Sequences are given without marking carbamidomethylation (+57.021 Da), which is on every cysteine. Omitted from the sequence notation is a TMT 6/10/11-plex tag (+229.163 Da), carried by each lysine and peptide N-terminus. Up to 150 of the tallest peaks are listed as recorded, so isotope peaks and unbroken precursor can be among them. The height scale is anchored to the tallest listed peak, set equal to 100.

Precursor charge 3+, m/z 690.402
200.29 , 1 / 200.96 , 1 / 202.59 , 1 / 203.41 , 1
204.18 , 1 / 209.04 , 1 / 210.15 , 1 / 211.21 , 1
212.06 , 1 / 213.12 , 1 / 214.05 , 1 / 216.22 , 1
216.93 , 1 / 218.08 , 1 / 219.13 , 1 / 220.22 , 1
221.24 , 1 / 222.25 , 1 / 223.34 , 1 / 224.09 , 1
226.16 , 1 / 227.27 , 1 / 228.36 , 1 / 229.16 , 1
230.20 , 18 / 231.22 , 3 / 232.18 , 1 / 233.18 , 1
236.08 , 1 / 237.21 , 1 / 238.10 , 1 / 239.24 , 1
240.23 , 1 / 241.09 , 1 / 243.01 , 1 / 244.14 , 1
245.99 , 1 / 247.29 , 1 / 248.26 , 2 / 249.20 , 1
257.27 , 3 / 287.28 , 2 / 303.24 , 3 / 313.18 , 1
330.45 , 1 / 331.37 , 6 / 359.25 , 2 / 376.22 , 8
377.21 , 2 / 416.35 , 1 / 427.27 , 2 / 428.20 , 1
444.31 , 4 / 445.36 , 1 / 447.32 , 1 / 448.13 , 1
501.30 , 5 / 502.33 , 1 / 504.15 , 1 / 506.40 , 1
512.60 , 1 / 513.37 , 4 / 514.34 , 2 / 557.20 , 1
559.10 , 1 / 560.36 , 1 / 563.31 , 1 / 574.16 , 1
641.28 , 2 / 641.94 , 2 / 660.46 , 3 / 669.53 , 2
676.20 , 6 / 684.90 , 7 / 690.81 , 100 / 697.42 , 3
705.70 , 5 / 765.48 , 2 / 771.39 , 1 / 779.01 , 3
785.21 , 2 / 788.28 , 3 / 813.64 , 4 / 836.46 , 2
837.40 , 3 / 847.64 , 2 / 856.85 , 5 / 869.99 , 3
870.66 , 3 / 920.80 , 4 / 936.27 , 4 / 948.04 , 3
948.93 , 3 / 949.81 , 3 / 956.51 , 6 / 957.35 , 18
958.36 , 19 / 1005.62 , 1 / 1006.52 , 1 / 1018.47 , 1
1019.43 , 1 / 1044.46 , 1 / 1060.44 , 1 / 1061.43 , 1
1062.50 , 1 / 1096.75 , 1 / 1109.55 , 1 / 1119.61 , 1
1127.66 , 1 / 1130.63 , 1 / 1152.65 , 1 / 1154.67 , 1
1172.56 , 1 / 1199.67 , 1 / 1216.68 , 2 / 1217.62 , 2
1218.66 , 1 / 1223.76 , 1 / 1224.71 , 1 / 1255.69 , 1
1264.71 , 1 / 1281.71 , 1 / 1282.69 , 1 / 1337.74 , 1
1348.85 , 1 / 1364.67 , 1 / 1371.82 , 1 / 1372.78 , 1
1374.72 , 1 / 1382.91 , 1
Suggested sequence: TLGPVRPTTEQFHK
Confidence: 0.99
Molecular formula: C88[13C]8H155N23[15N]2O25; Calculated monoisotopic mass: 2068.1835 Da; Matched intensity: 22%; Cleavages seen: 12 of 13; Protein match: NPC1-like intracellular cholesterol transporter 1 (Npc1l1, Q6T3U4); Species: Mus musculus; Stretches of unproven order: P4-V5
Peak assignments: 376.22 -> y1; 513.37 -> y2; 257.27 -> y2(2+); 660.46 -> y3; 1018.47 -> y6; 560.36 -> y7(2+); 1216.68 -> y8; 1372.78 -> y9; 785.21 -> y11(2+); 813.64 -> y12(2+); 869.99 -> y13(2+); 444.31 -> b2; 501.30 -> b3; 697.42 -> b5; 1152.65 -> b9; 1281.71 -> b10; 641.28 -> b10(2+); 705.70 -> b11(2+); 779.01 -> b12(2+); 847.64 -> b13(2+); 359.25 -> y1-17; 771.39 -> y4-17; 836.46 -> b6-17; 1264.71 -> b10-17; 303.24 -> a1; 416.35 -> a2; 377.21 -> y1 isotope; 445.36 -> b2 isotope; 502.33 -> b3 isotope; 1019.43 -> y6 isotope; 1217.62 -> y8 isotope

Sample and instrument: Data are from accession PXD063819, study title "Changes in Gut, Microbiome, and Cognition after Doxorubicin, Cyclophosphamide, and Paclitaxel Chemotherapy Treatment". The sample analysed here came from Mus musculus. Digestion protease: trypsin. The measurements were made on Orbitrap Eclipse. Fragment m/z values are accurate only to about 0.5.